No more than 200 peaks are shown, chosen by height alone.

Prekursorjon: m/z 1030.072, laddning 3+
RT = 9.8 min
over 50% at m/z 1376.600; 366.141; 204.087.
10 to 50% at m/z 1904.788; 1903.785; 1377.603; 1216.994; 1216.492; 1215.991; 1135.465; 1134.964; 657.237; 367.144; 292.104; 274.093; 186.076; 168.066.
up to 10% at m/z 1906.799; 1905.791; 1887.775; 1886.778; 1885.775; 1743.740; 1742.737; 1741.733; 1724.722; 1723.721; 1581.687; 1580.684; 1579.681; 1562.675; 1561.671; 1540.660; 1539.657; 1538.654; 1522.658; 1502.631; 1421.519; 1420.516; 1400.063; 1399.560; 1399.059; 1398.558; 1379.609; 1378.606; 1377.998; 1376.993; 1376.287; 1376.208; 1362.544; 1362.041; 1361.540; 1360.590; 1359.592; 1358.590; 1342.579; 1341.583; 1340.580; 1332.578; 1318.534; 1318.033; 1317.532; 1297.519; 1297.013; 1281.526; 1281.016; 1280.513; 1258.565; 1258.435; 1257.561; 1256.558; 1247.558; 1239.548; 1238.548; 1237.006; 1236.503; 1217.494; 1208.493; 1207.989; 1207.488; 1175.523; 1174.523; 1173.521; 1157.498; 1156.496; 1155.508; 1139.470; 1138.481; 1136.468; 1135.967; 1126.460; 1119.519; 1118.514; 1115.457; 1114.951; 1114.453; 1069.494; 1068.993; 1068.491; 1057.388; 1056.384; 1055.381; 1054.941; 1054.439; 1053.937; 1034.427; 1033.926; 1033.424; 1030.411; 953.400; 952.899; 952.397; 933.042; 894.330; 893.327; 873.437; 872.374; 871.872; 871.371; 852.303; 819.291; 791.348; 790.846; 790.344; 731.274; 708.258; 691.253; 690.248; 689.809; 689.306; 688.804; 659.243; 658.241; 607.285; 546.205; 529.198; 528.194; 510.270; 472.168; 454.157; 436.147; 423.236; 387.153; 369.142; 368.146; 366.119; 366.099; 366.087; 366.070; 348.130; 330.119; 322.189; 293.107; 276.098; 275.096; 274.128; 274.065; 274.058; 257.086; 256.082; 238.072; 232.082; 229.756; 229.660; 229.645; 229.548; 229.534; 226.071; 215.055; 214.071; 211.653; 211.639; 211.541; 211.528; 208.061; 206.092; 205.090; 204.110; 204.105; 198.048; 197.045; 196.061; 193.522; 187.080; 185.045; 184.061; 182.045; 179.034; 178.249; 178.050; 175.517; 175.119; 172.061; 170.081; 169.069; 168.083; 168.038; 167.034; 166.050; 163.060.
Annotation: none
Matches: unknown
Precursor neutral mass: 3087.194 Da

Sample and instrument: Sample origin: Homo sapiens. The enzyme used for digestion was trypsin. The instrument in this experiment was Orbitrap Fusion Lumos; ions were fragmented by HCD.